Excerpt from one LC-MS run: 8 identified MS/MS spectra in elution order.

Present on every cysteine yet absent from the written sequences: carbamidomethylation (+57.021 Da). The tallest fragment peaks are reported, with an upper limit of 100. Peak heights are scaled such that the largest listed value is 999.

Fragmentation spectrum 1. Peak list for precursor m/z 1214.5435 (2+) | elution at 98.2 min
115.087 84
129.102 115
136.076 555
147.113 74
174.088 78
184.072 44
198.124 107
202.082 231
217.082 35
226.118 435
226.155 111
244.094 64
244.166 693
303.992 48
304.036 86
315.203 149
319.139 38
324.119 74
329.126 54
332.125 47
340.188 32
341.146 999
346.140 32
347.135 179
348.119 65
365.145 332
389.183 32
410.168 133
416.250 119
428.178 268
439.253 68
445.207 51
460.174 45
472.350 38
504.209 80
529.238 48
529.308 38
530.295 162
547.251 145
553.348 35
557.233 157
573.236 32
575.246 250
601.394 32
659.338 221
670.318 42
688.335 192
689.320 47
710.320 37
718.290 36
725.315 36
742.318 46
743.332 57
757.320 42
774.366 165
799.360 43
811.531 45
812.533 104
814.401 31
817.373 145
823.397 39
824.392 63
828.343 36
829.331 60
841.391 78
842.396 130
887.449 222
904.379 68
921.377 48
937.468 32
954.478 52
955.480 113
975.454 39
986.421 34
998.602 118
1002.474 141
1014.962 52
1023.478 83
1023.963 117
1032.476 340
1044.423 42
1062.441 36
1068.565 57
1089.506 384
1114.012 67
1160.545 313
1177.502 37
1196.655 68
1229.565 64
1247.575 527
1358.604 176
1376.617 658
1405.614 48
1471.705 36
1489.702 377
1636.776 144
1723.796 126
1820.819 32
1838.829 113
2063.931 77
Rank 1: NSYPQDSFIESASDLDENTAPK, probability 0.99
Modifications: none
Share of listed intensity explained: 75%
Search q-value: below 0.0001
Protein's organism: Helicobacter cinaedi
Precursor neutral mass: 2427.072 Da
Residues the ladder does not order: N1-S2, P4-Q5
Annotation: y1 = 147.113; y2 = 244.166; y3 = 315.203; y4 = 416.250; y5 = 530.295; y6 = 659.338; y7 = 774.366; y8 = 887.449; y9 = 1002.474; y10 = 1089.506; y11 = 1160.545; y12 = 1247.575; y13 = 1376.617; y14 = 1489.702; y15 = 1636.776; y16 = 1723.796; y17 = 1838.829; y19 = 2063.931; y19 2+ = 1032.476; y20 2+ = 1114.012; b2 = 202.082; b3 = 365.145; y1-H2O = 129.102; y2-H2O = 226.155; y12-H2O = 1229.565; y13-H2O = 1358.604; y14-H2O = 1471.705; y17-H2O = 1820.819; y19-H2O 2+ = 1023.478; y19-NH3 2+ = 1023.963; b2-H2O = 184.072; b3-H2O = 347.135; b3-NH3 = 348.119; b5-NH3 = 573.236; b8-H2O = 921.377; a2 = 174.088; internal PQ-CO = 198.124; internal ES = 217.082; internal PQ = 226.118; internal QD = 244.094; internal PQD = 341.146; internal YPQ = 389.183; internal PQDS = 428.178; internal YPQD = 504.209; internal PQDSF = 575.246; internal PQDSFI = 688.335; immonium Y = 136.076

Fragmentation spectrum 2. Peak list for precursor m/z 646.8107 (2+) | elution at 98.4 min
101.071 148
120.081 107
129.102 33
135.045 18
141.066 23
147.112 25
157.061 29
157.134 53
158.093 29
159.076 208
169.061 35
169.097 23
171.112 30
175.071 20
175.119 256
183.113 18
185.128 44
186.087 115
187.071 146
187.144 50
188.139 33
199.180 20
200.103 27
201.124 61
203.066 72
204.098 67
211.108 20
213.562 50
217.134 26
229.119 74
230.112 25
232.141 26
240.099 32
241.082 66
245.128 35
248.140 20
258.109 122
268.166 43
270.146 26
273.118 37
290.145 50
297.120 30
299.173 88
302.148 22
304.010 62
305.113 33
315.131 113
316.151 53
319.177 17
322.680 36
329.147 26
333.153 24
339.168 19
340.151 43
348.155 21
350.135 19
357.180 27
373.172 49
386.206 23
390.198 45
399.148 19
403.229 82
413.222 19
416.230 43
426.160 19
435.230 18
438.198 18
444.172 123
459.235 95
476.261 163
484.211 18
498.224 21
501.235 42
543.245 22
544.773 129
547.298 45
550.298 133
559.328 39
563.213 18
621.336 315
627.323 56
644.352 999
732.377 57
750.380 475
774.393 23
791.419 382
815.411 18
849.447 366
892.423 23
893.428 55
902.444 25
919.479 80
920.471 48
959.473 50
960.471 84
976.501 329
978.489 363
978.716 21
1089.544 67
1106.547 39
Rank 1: DAQEVEAFLDR, probability 0.99
Modifications: none
Share of listed intensity explained: 47%
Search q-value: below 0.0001
Protein's organism: Helicobacter cinaedi
Precursor neutral mass: 1291.607 Da
Residues the ladder does not order: D1-A2
Annotation: y1 = 175.119; y2 = 290.145; y3 = 403.229; y4 = 550.298; y5 = 621.336; y6 = 750.380; y7 = 849.447; y8 = 978.489; y9 = 1106.547; b2 = 187.071; b3 = 315.131; b4 = 444.172; b5 = 543.245; y1-NH3 = 158.093; y2-NH3 = 273.118; y3-NH3 = 386.206; y8-H2O = 960.471; y9-H2O 2+ = 544.773; b2-H2O = 169.061; b3-H2O = 297.120; b4-H2O = 426.160; a2 = 159.076; internal AQ = 200.103; internal EV-CO = 201.124; internal EV-H2O = 211.108; internal EV = 229.119; internal QE-CO = 230.112; internal QE-H2O = 240.099; internal QE = 258.109; internal AQE = 329.147; internal QEV-H2O = 339.168; internal EAF = 348.155; internal QEV = 357.180; immonium Q = 101.071; immonium F = 120.081
Likely co-fragmented peptide: SDIGQFPAPFGR (2+, m/z 646.33): b2 = 203.066; y2 = 232.141; b3 = 316.151; b4 = 373.172; y4 = 476.261; y5 = 547.298; y6 = 644.352; y7 = 791.419; y8 = 919.479; y9 = 976.501

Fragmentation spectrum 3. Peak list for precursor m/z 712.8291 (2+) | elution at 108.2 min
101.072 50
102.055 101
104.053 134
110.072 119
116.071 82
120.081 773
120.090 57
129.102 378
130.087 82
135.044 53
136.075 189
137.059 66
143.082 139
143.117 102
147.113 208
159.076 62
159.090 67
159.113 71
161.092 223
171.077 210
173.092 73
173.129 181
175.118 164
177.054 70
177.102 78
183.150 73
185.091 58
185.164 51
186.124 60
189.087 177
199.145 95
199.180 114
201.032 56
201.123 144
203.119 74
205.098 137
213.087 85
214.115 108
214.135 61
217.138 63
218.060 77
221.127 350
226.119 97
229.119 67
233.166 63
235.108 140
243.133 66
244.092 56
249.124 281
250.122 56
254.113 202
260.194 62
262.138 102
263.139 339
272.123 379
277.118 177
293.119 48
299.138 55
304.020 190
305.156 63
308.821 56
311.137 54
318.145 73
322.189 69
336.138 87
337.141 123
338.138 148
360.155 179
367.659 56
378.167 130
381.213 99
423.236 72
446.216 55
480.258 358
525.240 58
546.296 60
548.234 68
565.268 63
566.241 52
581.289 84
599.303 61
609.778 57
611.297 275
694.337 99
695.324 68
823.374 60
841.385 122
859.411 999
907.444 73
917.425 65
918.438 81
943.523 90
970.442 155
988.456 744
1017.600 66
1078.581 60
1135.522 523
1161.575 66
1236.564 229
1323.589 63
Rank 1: TSTFEFTMGTRF, probability 0.99
Modifications: none
Share of listed intensity explained: 52%
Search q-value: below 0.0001
Protein's organism: Helicobacter cinaedi
Precursor neutral mass: 1423.644 Da
Residues the ladder does not order: F6-T7, R11-F12
Annotation: y2 = 322.189; y3 = 423.236; y4 = 480.258; y5 = 611.297; y7 = 859.411; y8 = 988.456; y9 = 1135.522; y10 = 1236.564; y11 = 1323.589; b2 = 189.087; b5 = 566.241; y2-NH3 = 305.156; y6-H2O = 694.337; y6-NH3 = 695.324; y8-H2O = 970.442; y10-H2O 2+ = 609.778; b2-H2O = 171.077; b3-H2O = 272.123; b5-H2O = 548.234; a2 = 161.092; a3 = 262.138; internal GT = 159.076; internal TF-CO = 221.127; internal TF = 249.124; internal FE = 277.118; internal TFE-H2O = 360.155; internal TFE = 378.167; internal MGTR = 446.216; immonium E = 102.055; immonium M = 104.053; immonium F = 120.081

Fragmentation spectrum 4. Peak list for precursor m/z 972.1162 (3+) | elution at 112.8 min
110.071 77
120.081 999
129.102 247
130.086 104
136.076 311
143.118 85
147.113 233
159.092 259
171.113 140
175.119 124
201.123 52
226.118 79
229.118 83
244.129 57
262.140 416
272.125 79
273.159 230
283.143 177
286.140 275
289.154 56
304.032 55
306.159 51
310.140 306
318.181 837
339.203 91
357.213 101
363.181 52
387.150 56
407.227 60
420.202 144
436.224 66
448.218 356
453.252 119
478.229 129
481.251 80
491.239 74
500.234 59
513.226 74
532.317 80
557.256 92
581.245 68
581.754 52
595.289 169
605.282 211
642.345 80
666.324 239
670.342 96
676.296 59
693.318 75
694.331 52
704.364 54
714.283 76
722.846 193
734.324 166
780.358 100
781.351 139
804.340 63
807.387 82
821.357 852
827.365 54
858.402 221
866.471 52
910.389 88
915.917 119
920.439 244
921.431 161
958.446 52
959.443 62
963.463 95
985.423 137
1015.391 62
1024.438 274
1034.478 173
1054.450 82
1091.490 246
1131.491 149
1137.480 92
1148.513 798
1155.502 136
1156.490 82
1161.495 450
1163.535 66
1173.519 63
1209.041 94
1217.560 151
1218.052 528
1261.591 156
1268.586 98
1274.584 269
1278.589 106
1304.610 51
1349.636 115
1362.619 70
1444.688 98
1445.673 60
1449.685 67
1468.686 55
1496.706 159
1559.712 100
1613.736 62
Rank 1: GLFYPPDPASQEYSTLGGNVSENAGGMR, probability 0.98
Modifications: none
Share of listed intensity explained: 42%
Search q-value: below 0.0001
Protein's organism: Helicobacter cinaedi
Precursor neutral mass: 2913.327 Da
Residues the ladder does not order: G1-L2, P5-Y13, S14-T15, N19-V20
Annotation: y1 = 175.119; y2 = 306.159; y3 = 363.181; y4 = 420.202; y5 = 491.239; y6 = 605.282; y7 = 734.324; y8 = 821.357; y10 = 1034.478; y11 = 1091.490; y12 = 1148.513; y13 = 1261.591; y15 = 1449.685; y24 2+ = 1217.560; b2 = 171.113; b3 = 318.181; b4 = 481.251; y8-NH3 = 804.340; y12-NH3 = 1131.491; y24-NH3 2+ = 1209.041; a2 = 143.118; a4 = 453.252; internal PPD = 310.140; internal PPDPA = 478.229; internal PASQEY = 676.296; immonium F = 120.081; immonium Y = 136.076
Likely co-fragmented peptide: LDGVDGLLHNEDAFWDK (2+, m/z 972.46): y1 = 147.113; b2 = 229.118; y2 = 262.140; b3 = 286.140; y3 = 448.218; b5 = 500.234; b6 = 557.256; y4 = 595.289; y5 = 666.324; b7 = 670.342; y6 = 781.351; y7 = 910.389; y8 = 1024.438; y9 = 1161.495; y10 = 1274.584; b12 = 1278.589; b13 = 1349.636; y12 = 1444.688; b14 = 1496.706; y13 = 1559.712

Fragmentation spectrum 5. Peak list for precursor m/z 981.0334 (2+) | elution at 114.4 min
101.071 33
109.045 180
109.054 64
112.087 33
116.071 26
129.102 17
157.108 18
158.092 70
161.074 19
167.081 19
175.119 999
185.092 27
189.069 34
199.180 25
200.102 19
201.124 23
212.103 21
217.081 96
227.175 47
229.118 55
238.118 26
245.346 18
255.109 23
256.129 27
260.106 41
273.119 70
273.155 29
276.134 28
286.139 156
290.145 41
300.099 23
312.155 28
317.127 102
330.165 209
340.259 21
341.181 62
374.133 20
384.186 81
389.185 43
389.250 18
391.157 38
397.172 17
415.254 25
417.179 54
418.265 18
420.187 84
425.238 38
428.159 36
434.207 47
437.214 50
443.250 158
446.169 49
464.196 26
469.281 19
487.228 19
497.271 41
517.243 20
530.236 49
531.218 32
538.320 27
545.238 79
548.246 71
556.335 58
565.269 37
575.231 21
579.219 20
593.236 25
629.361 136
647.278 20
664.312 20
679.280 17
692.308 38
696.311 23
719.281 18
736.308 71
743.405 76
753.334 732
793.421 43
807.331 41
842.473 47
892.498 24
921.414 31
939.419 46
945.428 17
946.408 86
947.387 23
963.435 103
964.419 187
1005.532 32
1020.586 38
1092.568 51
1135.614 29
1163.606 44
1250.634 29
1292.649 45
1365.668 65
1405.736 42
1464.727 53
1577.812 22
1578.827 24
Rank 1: SEILIIEASYVNPNSLAK, probability 0.99
Modifications: none
Share of listed intensity explained: 18%
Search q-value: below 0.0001
Protein's organism: Helicobacter cinaedi
Precursor neutral mass: 1960.052 Da
Residues the ladder does not order: S1-E2, P13-N14, S15-K18
Annotation: y4 = 418.265; y6 = 629.361; y7 = 743.405; y8 = 842.473; y9 = 1005.532; y10 = 1092.568; y11 = 1163.606; y12 = 1292.649; y13 = 1405.736; b2 = 217.081; b3 = 330.165; b4 = 443.250; b5 = 556.335; y1-H2O = 129.102; y2-NH3 = 201.124; b3-H2O = 312.155; b4-H2O = 425.238; b5-H2O = 538.320; a4 = 415.254

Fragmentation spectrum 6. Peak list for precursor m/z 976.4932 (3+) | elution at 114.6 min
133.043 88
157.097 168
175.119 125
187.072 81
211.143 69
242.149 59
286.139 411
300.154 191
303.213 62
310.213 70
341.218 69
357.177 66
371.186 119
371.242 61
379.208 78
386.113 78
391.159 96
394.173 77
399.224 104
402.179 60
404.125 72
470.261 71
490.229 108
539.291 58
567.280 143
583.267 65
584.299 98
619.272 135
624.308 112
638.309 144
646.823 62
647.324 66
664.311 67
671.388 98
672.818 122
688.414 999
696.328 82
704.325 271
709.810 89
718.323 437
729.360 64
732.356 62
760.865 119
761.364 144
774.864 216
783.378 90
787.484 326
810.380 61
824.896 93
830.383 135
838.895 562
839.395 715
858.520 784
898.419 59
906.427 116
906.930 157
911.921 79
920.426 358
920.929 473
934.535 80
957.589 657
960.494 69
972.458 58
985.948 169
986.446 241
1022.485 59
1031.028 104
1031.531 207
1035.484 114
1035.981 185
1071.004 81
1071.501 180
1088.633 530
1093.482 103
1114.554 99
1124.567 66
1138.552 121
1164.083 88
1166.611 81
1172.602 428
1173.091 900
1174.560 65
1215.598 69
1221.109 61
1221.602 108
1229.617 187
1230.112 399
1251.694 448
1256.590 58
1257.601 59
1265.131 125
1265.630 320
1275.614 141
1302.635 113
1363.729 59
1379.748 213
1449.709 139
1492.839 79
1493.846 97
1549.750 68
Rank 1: VGELANPADRDHCIQYMVAVPLVFGR, probability 0.99
Modifications: only the fixed ones
Share of listed intensity explained: 70%
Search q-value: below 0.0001
Protein's organism: Helicobacter cinaedi
Precursor neutral mass: 2926.458 Da
Residues the ladder does not order: V1-G2, P7-D9, R10-D11, P21-V23, F24-G25
Annotation: y1 = 175.119; y3 = 379.208; y6 = 688.414; y7 = 787.484; y8 = 858.520; y9 = 957.589; y10 = 1088.633; y11 = 1251.694; y12 = 1379.748; y13 = 1492.839; y17 2+ = 1031.028; y21 2+ = 1229.617; y22 2+ = 1265.131; b2 = 157.097; b3 = 286.139; b4 = 399.224; b5 = 470.261; b6 = 584.299; b11 = 1138.552; b12 = 1275.614; b12 2+ = 638.309; b13 2+ = 718.323; b14 2+ = 774.864; b15 2+ = 838.895; b16 2+ = 920.426; b17 2+ = 985.948; b18 2+ = 1035.484; b19 2+ = 1071.004; y6-NH3 = 671.388; y20-NH3 2+ = 1164.083; y21-NH3 2+ = 1221.109; b6-NH3 = 567.280; b12-H2O = 1257.601; b13-NH3 2+ = 709.810; b15-NH3 2+ = 830.383; b16-NH3 2+ = 911.921; internal GE = 187.072; internal PL = 211.143; internal IQ = 242.149; internal GEL = 300.154; internal VPL = 310.213; internal CIQ = 402.179; immonium C(cam) = 133.043; b15 2+ 13C = 839.395; b16 2+ 13C = 920.929; b17 2+ 13C = 986.446; y17 2+ 13C = 1031.531; b18 2+ 13C = 1035.981; b19 2+ 13C = 1071.501; y21-NH3 2+ 13C = 1221.602; y21 2+ 13C = 1230.112; y22 2+ 13C = 1265.630; y13 13C = 1493.846

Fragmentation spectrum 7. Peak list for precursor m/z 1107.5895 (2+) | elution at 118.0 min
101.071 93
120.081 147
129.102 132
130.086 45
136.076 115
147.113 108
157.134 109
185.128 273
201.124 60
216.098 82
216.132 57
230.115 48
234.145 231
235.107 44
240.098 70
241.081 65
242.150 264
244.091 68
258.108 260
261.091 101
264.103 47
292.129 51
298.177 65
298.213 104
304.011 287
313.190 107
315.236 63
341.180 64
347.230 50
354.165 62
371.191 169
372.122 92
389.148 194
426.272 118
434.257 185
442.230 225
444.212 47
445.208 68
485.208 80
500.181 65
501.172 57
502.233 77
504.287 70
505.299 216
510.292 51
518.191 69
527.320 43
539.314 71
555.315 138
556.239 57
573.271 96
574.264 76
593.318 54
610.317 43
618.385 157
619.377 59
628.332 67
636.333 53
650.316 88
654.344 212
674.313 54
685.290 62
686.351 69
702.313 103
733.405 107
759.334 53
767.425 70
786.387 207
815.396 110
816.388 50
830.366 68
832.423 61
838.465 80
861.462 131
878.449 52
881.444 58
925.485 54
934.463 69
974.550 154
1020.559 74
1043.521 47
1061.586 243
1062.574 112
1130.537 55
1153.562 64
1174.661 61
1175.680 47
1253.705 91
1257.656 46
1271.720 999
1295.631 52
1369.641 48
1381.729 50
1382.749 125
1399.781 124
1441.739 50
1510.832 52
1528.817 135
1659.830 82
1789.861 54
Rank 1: LAIQEMEQPLSLQDIASISK, probability 0.99
Modifications: none
Share of listed intensity explained: 62%
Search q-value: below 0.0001
Protein's organism: Helicobacter cinaedi
Precursor neutral mass: 2213.164 Da
Residues the ladder does not order: L1-A2
Annotation: y1 = 147.113; y2 = 234.145; y3 = 347.230; y4 = 434.257; y5 = 505.299; y6 = 618.385; y7 = 733.405; y8 = 861.462; y9 = 974.550; y10 = 1061.586; y11 = 1174.661; y12 = 1271.720; y13 = 1399.781; y14 = 1528.817; b2 = 185.128; b3 = 298.213; b4 = 426.272; b5 = 555.315; b6 = 686.351; b7 = 815.396; y1-H2O = 129.102; y1-NH3 = 130.086; y2-H2O = 216.132; y12-H2O = 1253.705; y13-NH3 = 1382.749; y14-H2O = 1510.832; a2 = 157.134; a5 = 527.320; internal LS = 201.124; internal QD-CO = 216.098; internal QE-CO = 230.115; internal QE-H2O = 240.098; internal IQ = 242.150; internal QD = 244.091; internal QE = 258.108; internal EM = 261.091; internal PLS = 298.177; internal IQE = 371.191; internal QEM = 389.148; internal AIQE = 442.230; internal SLQD = 444.212; internal IQEM = 502.233; internal QEME = 518.191; internal PLSLQD = 654.344; immonium Q = 101.071

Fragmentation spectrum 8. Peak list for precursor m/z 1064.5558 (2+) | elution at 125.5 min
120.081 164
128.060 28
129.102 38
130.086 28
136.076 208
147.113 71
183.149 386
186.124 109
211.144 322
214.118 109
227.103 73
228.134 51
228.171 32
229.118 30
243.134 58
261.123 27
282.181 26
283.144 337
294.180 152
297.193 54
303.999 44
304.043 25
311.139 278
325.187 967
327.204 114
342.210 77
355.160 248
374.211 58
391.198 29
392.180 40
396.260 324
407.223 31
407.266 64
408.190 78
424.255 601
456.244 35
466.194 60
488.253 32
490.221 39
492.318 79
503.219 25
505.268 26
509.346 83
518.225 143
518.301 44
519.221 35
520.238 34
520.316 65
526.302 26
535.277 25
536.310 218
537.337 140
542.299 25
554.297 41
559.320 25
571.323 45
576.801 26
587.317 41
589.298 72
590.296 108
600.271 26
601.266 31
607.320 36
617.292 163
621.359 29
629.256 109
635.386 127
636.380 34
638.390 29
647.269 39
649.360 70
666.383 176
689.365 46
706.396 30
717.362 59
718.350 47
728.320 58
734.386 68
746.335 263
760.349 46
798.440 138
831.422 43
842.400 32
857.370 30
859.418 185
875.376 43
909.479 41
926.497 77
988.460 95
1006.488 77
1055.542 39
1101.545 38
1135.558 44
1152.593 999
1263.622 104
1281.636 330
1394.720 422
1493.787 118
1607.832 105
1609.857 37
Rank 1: FYPLNVLEPEQYVELFK, probability 0.99
Modifications: none
Share of listed intensity explained: 65%
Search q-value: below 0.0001
Protein's organism: Helicobacter cinaedi
Precursor neutral mass: 2127.097 Da
Residues the ladder does not order: F1-Y2, Y12-V13
Annotation: y1 = 147.113; y2 = 294.180; y3 = 407.266; y4 = 536.310; y6 = 798.440; y7 = 926.497; y8 = 1055.542; y9 = 1152.593; y9 2+ = 576.801; y10 = 1281.636; y11 = 1394.720; y12 = 1493.787; y13 = 1607.832; y15 2+ = 909.479; b2 = 311.139; b3 = 408.190; b6 = 734.386; y1-H2O = 129.102; y1-NH3 = 130.086; y4-H2O = 518.301; y9-NH3 = 1135.558; y10-H2O = 1263.622; b6-NH3 = 717.362; a2 = 283.144; a6 = 706.396; internal PLN = 325.187; internal LNV = 327.204; internal PEQ = 355.160; internal QYV = 391.198; internal YVE = 392.180; internal PLNV = 424.255; internal NVLE = 456.244; internal YPLN = 488.253; internal YVEL = 505.268; internal PEQY = 518.225; internal EQYV = 520.238; internal PLNVL = 537.337; internal PEQYV = 617.292; internal PLNVLE = 666.383; internal PEQYVE = 746.335; immonium F = 120.081; immonium Y = 136.076

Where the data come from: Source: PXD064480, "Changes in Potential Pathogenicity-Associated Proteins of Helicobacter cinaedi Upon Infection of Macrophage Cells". Species sampled: Helicobacter cinaedi CCUG 18818 = ATCC BAA-847. Bacterial cells lysed in SDS/urea, reduced with DTT, alkylated with iodoacetamide, trypsin digested, StageTip desalted; nanoLC on 50 cm C18 column, Q Exactive HF-X DDA top-15 HCD; Mascot and X! Tandem search. Sample conditions: strain: ATCC BAA-847. Proteolytic enzyme: trypsin.